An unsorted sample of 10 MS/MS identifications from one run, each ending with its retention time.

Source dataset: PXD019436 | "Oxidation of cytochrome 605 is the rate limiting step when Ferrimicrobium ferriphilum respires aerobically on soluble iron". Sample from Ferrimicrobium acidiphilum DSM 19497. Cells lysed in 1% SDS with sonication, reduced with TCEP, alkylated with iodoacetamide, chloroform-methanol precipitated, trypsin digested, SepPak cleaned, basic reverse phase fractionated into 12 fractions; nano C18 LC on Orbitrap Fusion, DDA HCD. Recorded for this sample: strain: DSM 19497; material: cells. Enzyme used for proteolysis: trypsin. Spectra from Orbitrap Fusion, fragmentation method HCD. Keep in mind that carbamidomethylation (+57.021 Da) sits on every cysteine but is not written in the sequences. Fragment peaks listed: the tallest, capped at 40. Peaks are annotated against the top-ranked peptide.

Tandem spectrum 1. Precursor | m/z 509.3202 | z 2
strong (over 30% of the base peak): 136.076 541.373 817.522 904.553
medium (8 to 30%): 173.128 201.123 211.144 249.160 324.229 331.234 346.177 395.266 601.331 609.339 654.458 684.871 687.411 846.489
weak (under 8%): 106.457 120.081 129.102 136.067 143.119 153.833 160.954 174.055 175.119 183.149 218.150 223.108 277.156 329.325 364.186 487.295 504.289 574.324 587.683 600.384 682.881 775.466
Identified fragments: y2 = 218.150, y3 = 331.234, y5 = 541.373, y6 = 654.458, y7 = 817.522, y8 = 904.553, b2 = 201.123, b3 = 364.186, b5 = 574.324, b6 = 687.411, y1-H2O = 129.102, b3-H2O = 346.177, a2 = 173.128, internal-LP-CO = 183.149, internal-LP = 211.144, internal-YL-CO = 249.160, internal-YL = 277.156, internal-LPL = 324.229, internal-PLIA = 395.266, internal-YLPL = 487.295, imm. Y = 136.076
Best candidate: ISYLPLIAK
Estimated confidence: 99%
Not ruled out: none found
RT: 38.6 min

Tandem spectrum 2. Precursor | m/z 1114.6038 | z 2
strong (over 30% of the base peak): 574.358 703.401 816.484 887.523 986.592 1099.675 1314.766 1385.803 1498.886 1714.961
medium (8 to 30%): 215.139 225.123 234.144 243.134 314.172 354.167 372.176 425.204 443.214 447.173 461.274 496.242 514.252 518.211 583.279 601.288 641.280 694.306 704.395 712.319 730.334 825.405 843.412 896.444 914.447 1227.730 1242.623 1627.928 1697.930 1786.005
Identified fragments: y2 = 234.144, y4 = 461.274, y5 = 574.358, y6 = 703.401, y7 = 816.484, y8 = 887.523, y9 = 986.592, y10 = 1099.675, y11 = 1227.730, y12 = 1314.766, y13 = 1385.803, y14 = 1498.886, y15 = 1627.928, y16 = 1714.961, y17 = 1786.005, b2 = 243.134, b3 = 372.176, b4 = 443.214, b5 = 514.252, b6 = 601.288, b7 = 730.334, b8 = 843.412, b9 = 914.447, b12 = 1242.623, y16-NH3 = 1697.930, b2-H2O = 225.123, b3-H2O = 354.167, b4-H2O = 425.204, b5-H2O = 496.242, b6-H2O = 583.279, b7-H2O = 712.319, b8-H2O = 825.405, b9-H2O = 896.444, a2 = 215.139, internal-LEA = 314.172
Best candidate: ELEAASELASQLVALEINLSK
Estimated confidence: 99%
Not ruled out: none found
RT: 68.9 min

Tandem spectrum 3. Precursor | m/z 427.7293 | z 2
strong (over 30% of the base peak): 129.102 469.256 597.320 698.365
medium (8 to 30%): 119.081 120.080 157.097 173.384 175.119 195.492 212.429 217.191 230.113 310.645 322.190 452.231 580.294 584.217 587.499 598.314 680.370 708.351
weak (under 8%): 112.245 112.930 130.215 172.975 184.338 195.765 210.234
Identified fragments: y1 = 175.119, y2 = 322.190, y3 = 469.256, y4 = 597.320, y5 = 698.365, b2 = 157.097, y3-NH3 = 452.231, y4-NH3 = 580.294, a2 = 129.102, internal-TQ = 230.113, imm. F = 120.080
Best candidate: GVTQFFR
Estimated confidence: 99%
Not ruled out: none found
RT: 29.0 min

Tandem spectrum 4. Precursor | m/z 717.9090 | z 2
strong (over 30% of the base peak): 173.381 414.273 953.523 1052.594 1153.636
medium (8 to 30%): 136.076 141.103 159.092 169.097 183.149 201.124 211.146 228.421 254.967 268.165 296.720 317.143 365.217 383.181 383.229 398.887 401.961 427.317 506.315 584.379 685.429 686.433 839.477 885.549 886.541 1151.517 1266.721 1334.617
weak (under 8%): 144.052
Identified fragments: y7 = 839.477, y8 = 953.523, y9 = 1052.594, y10 = 1153.636, y11 = 1266.721, b2 = 169.097, b4 = 383.229, b4-H2O = 365.217, a2 = 141.103, internal-PI-CO = 183.149, internal-TV = 201.124, internal-PI = 211.146
Best candidate: APITVNSFVFLAR
Estimated confidence: 99%
Not ruled out: none found
RT: 42.6 min

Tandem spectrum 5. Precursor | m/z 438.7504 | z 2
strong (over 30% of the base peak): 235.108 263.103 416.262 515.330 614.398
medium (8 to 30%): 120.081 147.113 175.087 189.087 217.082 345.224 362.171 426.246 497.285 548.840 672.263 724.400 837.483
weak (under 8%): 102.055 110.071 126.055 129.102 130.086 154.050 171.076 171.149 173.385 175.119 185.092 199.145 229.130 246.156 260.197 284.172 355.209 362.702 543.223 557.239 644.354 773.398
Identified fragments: y1 = 175.119, y2 = 246.156, y3 = 345.224, y4 = 416.262, y5 = 515.330, y6 = 614.398, b2 = 263.103, b3 = 362.171, y2-NH3 = 229.130, a2 = 235.108, internal-VV-CO = 171.149, internal-VV = 199.145, imm. F = 120.081
Best candidate: DFVVAVAR
Estimated confidence: 99%
Not ruled out: none found
RT: 29.2 min

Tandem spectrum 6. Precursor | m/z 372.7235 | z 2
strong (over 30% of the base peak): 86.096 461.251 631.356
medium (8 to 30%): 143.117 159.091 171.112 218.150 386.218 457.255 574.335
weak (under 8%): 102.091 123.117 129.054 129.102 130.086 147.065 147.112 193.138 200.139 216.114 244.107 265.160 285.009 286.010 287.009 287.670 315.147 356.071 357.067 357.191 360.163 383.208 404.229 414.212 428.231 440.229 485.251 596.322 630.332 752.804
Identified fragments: y1 = 147.112, y2 = 218.150, y3 = 404.229, y4 = 461.251, y5 = 574.335, y5 2+ = 287.670, y6 = 631.356, b2 = 171.112, y1-H2O = 129.102, y1-NH3 = 130.086, y2-H2O = 200.139, y3-H2O = 386.218, a2 = 143.117, internal-GW-CO = 216.114, internal-GW = 244.107, internal-GWA = 315.147, internal-LGW = 357.191, internal-GLGW = 414.212, internal-LGWA = 428.231, imm. L/I = 86.096, imm. W = 159.091
Best candidate: LGLGWAK
Estimated confidence: 99%
Not ruled out: none found
RT: 29.0 min

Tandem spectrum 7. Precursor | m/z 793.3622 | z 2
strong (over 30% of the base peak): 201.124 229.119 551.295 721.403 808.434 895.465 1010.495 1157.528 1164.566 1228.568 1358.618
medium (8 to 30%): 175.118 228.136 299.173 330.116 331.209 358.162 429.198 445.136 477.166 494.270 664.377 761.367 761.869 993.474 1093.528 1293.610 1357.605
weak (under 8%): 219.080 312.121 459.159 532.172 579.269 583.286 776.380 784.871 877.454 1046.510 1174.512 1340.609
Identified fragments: y1 = 175.118, y3 = 331.209, y4 = 494.270, y5 = 551.295, y6 = 664.377, y7 = 721.403, y8 = 808.434, y9 = 895.465, y10 = 1010.495, y11 = 1157.528, y11 2+ = 579.269, y12 = 1228.568, y13 = 1357.605, b2 = 229.119, b3 = 358.162, b4 = 429.198, y9-H2O = 877.454, y10-NH3 = 993.474, y11-CH4SO = 1093.528, y12-CH4SO = 1164.566, y13-CH4SO = 1293.610, a2 = 201.124, p-CH4SO 2+ = 761.367, internal-AM(ox) = 219.080, internal-GLG = 228.136, internal-EEAM(ox) = 477.166, p-CH4SO 2+ iso1 = 761.869, y13 iso1 = 1358.618
Best candidate: VEEAM(ox)DSSGLGYGVR
Estimated confidence: 99%
Not ruled out: none found
RT: 26.0 min

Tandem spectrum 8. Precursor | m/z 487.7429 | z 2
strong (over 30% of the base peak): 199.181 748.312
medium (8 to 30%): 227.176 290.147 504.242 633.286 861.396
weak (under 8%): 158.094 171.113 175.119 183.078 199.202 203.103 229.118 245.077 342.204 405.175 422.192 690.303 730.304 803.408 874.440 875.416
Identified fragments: y1 = 175.119, y2 = 290.147, y3 = 405.175, y4 = 504.242, y5 = 633.286, y6 = 748.312, y7 = 861.396, b2 = 227.176, b3 = 342.204, y1-NH3 = 158.094, y6-H2O = 730.304, y7-H2O 2+ = 422.192, a2 = 199.181, internal-LD = 229.118, internal-DE = 245.077
Best candidate: LLDEVDDR
Estimated confidence: 99%
Not ruled out: none found
RT: 26.6 min

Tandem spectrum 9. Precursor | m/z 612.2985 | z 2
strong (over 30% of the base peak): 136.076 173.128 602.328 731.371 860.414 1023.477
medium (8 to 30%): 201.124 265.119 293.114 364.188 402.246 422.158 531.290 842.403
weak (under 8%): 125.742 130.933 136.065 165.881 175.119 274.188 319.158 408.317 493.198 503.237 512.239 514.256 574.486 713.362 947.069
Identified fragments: y1 = 175.119, y2 = 274.188, y3 = 402.246, y4 = 531.290, y5 = 602.328, y6 = 731.371, y7 = 860.414, y8 = 1023.477, y8 2+ = 512.239, b2 = 201.124, b3 = 364.188, y6-H2O = 713.362, y7-H2O = 842.403, y8-H2O 2+ = 503.237, a2 = 173.128, internal-YE-CO = 265.119, internal-YE = 293.114, internal-YEE = 422.158, internal-YEEA = 493.198, imm. Y = 136.076
Best candidate: SLYEEAEQVR
Estimated confidence: 99%
Not ruled out: none found
RT: 30.2 min

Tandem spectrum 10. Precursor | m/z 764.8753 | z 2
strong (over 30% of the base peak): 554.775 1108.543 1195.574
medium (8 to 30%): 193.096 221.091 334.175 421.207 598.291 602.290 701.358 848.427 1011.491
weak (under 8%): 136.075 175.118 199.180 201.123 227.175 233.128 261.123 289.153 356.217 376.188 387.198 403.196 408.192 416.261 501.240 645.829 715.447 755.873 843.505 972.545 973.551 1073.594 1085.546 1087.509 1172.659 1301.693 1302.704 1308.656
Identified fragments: y1 = 175.118, y3 = 387.198, y4 = 501.240, y5 = 602.290, y6 = 701.358, y7 = 848.427, y8 = 1011.491, y9 = 1108.543, y9 2+ = 554.775, y10 = 1195.574, y10 2+ = 598.291, y11 = 1308.656, b2 = 221.091, b3 = 334.175, b4 = 421.207, y11-H2O 2+ = 645.829, b4-H2O = 403.196, a2 = 193.096, p-H2O 2+ = 755.873, internal-LS = 201.123, internal-PY-CO = 233.128, internal-PY = 261.123, internal-PYF = 408.192, imm. Y = 136.075
Best candidate: GYLSPYFVTNPDR
Estimated confidence: 99%
Not ruled out: none found
RT: 54.1 min